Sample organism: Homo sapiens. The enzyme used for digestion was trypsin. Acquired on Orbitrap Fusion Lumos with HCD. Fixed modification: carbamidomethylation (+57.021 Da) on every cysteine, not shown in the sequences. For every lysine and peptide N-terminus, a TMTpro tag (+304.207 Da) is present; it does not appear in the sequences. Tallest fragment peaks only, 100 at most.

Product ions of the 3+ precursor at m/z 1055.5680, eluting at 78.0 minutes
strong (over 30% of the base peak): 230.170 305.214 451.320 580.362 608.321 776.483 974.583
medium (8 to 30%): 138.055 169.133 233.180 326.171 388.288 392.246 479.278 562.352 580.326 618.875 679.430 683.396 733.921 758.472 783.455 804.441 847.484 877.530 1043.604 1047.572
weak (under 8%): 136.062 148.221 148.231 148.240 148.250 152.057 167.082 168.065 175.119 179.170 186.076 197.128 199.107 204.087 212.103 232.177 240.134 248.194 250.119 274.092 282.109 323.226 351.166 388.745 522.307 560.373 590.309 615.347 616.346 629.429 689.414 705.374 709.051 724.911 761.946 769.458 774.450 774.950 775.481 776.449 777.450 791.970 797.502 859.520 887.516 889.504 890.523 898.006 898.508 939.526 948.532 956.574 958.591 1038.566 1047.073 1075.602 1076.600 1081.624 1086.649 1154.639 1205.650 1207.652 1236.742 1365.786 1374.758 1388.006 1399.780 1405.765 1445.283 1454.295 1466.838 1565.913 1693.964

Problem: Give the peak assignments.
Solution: internal-PV-CO 169.133, internal-PV 197.128, internal-PT 199.107, tag ion 305.214, internal-EPV 326.171, y(4)²⁺ 388.745, b(1) 392.246, y(1) 451.320, b(2) 479.278, y(7)-H3PO4²⁺ 522.307, y(2)-H2O 562.352, a(3) 580.326, y(2) 580.362, b(3)-H2O 590.309, b(3) 608.321, b(6)²⁺ 618.875, internal-PVK 629.429, y(3) 679.430, b(7)²⁺ 683.396, b(4) 705.374, b(8)-H2O²⁺ 724.911, b(8)²⁺ 733.921, y(4)-H2O 758.472, b(9)-H2O²⁺ 774.450, b(9)-H2O²⁺+i 774.950, a(5) 776.449, y(4) 776.483, b(9)²⁺ 783.455, b(5) 804.441, b(10)²⁺ 847.484, y(5)-H2O 859.520, y(5) 877.530, b(11)²⁺ 898.006, b(11)²⁺+i 898.508, b(12)-H2O²⁺ 939.526, b(12)²⁺ 948.532, y(6)-H2O 956.574, internal-PVKETV 958.591, y(6) 974.583, y(7)-H3PO4 1043.604, b(14)-H3PO4²⁺ 1047.073, b(14)-H3PO4²⁺+i 1047.572, b(6) 1236.742, b(7) 1365.786, b(8) 1466.838, b(9) 1565.913, b(10) 1693.964

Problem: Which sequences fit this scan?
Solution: SSEPVKETVQTTQS[Phospho]PTPVEK
P(correct): 99%

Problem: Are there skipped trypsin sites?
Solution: The count is 1, after K6.

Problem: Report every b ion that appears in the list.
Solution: b1, b2, b3, b4, b5, b6, b7, b8, b9, b10, b11 and b12.

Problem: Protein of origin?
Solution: SR-related and CTD-associated factor 8 (SCAF8, Q9UPN6), residues 604 to 623.

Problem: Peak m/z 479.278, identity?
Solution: What appears at m/z 479.278 is b(2), namely the first 2 residues (SS), charge 1+.